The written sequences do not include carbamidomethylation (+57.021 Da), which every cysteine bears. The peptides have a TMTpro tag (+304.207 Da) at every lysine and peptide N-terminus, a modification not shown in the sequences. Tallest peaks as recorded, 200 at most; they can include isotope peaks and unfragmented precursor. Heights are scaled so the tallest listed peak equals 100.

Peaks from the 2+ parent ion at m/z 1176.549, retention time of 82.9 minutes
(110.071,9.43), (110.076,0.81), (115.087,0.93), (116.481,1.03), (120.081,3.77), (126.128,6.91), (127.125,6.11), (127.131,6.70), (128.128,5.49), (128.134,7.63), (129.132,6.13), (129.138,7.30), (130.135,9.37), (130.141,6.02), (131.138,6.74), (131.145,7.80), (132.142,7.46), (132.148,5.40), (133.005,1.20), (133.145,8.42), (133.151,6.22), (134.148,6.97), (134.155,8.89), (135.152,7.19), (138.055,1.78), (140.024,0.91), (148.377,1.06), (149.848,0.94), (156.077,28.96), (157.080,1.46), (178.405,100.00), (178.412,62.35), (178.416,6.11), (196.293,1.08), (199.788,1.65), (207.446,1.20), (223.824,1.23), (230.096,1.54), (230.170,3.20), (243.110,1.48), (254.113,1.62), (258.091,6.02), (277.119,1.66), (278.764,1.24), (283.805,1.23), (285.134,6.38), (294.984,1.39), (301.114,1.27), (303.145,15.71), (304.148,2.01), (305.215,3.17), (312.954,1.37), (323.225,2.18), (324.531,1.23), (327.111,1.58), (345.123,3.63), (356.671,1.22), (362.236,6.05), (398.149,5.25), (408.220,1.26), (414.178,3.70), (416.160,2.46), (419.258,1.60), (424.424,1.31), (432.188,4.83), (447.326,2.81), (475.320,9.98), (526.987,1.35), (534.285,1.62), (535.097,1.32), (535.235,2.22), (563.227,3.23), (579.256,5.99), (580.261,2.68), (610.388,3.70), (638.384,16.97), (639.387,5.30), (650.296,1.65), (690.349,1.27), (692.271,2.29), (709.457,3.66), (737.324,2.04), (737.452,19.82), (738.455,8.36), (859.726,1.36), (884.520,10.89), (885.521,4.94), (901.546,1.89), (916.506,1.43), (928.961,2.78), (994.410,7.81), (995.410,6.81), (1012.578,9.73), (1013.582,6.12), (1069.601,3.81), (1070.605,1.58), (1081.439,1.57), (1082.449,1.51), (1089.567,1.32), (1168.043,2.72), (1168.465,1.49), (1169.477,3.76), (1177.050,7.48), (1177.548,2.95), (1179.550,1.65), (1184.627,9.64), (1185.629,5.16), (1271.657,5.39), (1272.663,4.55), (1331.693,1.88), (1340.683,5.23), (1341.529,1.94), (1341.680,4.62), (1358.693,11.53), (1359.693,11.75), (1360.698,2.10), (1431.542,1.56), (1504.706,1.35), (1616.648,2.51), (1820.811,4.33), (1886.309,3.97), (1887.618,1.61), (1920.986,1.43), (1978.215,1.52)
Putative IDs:
1. GLYVFQGDSSPCSAFEFH [high, 99%]
Molecular formula: C101[13C]7H151N23[15N]2O32S
Calculated mass: 2351.0853 Da
Bond coverage: 16 of 17
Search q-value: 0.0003
From protein: Low-density lipoprotein receptor (LDLR, P01130)
Protein positions: 186-203
Termini: one end was not made by the enzyme
Order taken from the database: P11-C12
Fragment matches: 110.07 imm H | 120.08 imm F | 126.13 tag reporter | 127.13 tag reporter | 127.13 tag reporter | 128.13 tag reporter | 128.13 tag reporter | 129.13 tag reporter | 129.14 tag reporter | 130.14 tag reporter | 130.14 tag reporter | 131.14 tag reporter | 131.15 tag reporter | 132.14 tag reporter | 132.15 tag reporter | 133.15 tag reporter | 133.15 tag reporter | 134.15 tag reporter | 134.16 tag reporter | 135.15 tag reporter | 156.08 y(1)+ | 157.08 y(1)+ isotope | 230.10 int. PC-CO | 258.09 int. PC | 277.12 int. FE | 285.13 y(2)-H2O+ | 301.11 int. QGD | 303.15 y(2)+ | 304.15 y(2)+ isotope | 305.22 cleaved tag | 327.11 int. SPC-H2O | 345.12 int. SPC | 362.24 b(1)+ | 414.18 y(3)-H2O+ | 416.16 int. PCSA | 432.19 y(3)+ | 447.33 a(2)+ | 475.32 b(2)+ | 563.23 int. PCSAF | 579.26 y(4)+ | 580.26 y(4)+ isotope | 610.39 a(3)+ | 638.38 b(3)+ | 639.39 b(3)+ isotope | 650.30 y(5)+ | 692.27 int. PCSAFE | 709.46 a(4)+ | 737.32 y(6)+ | 737.45 b(4)+ | 738.46 b(4)+ isotope | 884.52 b(5)+ | 885.52 b(5)+ isotope | 994.41 y(8)+ | 995.41 y(8)+ isotope | 1012.58 b(6)+ | 1013.58 b(6)+ isotope | 1069.60 b(7)+ | 1070.61 b(7)+ isotope | 1081.44 y(9)+ | 1082.45 y(9)+ isotope | 1168.04 prec-NH3++ | 1168.47 y(10)+ | 1184.63 b(8)+ | 1185.63 b(8)+ isotope | 1271.66 b(9)+ | 1272.66 b(9)+ isotope | 1340.68 b(10)-H2O+ | 1341.68 b(10)-H2O+ isotope | 1358.69 b(10)+ | 1359.69 b(10)+ isotope | 1360.70 b(10)+ 2nd isotope

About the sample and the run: Sample organism: Homo sapiens. Recorded for this sample: strain: HCT116; material: cell lysate; extract: soluble fraction after 48-58 °C heat gradient; multiplexed treatments: water control, O-acetyl-ADP-ribose, ADP-ribose, nicotinamide, NAD, AMP (1 mM each). Proteolysis was carried out with trypsin. Acquisition details: instrument Orbitrap Fusion Lumos, fragmentation HCD.